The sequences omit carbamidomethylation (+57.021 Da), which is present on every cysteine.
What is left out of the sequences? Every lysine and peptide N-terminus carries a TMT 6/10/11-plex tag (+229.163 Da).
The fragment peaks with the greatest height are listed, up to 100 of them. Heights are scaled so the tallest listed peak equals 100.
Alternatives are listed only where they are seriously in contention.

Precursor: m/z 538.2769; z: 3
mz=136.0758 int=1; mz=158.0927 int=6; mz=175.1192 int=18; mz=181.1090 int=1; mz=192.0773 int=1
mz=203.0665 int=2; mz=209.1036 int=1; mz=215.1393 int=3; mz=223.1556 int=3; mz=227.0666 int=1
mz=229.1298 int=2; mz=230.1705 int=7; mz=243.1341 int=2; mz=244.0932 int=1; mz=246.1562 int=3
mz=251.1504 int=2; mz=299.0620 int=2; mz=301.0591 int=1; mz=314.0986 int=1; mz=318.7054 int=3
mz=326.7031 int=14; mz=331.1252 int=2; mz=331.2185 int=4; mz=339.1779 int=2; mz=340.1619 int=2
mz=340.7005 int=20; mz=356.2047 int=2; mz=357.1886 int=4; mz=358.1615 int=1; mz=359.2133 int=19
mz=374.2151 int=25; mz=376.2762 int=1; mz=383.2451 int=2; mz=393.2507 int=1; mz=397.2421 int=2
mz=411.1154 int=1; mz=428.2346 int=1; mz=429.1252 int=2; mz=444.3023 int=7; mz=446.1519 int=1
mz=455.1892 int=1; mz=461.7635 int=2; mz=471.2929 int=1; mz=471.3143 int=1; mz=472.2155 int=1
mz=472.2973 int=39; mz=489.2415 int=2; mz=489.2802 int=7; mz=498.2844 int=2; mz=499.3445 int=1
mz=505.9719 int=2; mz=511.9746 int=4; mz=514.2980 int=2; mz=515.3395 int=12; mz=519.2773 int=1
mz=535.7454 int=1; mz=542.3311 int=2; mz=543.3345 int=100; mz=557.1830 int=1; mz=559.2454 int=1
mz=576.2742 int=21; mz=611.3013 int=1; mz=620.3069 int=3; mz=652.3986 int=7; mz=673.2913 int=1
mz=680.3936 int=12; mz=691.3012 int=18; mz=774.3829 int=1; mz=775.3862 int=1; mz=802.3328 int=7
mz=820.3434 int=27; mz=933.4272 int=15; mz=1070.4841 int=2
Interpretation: ELAHLEDSDQAR (99%)
Calculated monoisotopic mass: 1611.8056 Da
Cleavages seen: 11 of 11
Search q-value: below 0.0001
Protein's organism: Mus musculus
Residues whose order the peaks leave open: none
Explained peaks: 158.09 -> y1-NH3, 175.12 -> y1, 181.11 -> int AH-CO, 203.07 -> int DS, 209.10 -> int AH, 215.14 -> int LE-CO, 223.16 -> int HL-CO, 229.13 -> y2-NH3, 230.17 -> whole tag, 243.13 -> int LE, 244.09 -> int DQ, 246.16 -> y2, 251.15 -> int HL, 331.13 -> int SDQ, 331.22 -> a1, 340.70 -> b4²⁺, 356.20 -> y3-H2O, 357.19 -> y3-NH3, 358.16 -> int LED, 359.21 -> b1, 374.22 -> y3, 397.24 -> b5²⁺, 444.30 -> a2, 446.15 -> int DSDQ, 461.76 -> b6²⁺, 472.22 -> y4-NH3, 472.30 -> b2, 489.24 -> y4, 515.34 -> a3, 519.28 -> b7²⁺, 535.75 -> y9²⁺, 543.33 -> b3, 559.25 -> y5-NH3, 576.27 -> y5, 611.30 -> b9-H2O²⁺, 620.31 -> b9²⁺, 652.40 -> a4, 673.29 -> y6-H2O, 680.39 -> b4, 691.30 -> y6, 802.33 -> y7-H2O, 820.34 -> y7, 933.43 -> y8, 1070.48 -> y9

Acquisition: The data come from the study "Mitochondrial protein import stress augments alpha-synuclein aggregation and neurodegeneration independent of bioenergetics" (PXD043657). The sample derives from Mus musculus. Sample conditions: material: spinal cord, Triton X-100 insoluble fraction; extract: 0.5% Triton X-100 insoluble fraction. enzyme=trypsin. The spectra were recorded on Orbitrap Fusion Lumos.